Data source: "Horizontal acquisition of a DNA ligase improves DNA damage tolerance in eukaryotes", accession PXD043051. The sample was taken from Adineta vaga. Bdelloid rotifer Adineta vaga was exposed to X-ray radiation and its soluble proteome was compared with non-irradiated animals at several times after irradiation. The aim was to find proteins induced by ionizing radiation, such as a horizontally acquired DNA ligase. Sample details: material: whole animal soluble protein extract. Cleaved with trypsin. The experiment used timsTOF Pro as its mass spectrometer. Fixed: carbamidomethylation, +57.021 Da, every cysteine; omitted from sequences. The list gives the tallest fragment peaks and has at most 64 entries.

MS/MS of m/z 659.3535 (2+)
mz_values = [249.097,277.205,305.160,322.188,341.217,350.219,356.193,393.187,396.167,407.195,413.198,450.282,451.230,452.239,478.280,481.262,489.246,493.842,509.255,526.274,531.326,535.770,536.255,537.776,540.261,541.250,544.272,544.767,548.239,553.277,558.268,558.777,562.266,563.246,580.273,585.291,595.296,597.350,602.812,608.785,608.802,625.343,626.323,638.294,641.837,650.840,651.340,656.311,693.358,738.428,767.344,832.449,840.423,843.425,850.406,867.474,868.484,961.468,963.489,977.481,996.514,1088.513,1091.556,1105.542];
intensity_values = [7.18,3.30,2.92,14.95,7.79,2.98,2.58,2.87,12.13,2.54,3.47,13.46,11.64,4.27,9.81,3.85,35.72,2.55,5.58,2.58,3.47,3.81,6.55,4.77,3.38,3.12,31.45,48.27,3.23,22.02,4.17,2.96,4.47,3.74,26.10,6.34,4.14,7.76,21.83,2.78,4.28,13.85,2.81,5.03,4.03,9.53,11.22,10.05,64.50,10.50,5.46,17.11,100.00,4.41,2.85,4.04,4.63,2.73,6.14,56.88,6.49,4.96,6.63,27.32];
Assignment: no confident match
Precursor neutral mass: 1316.692 Da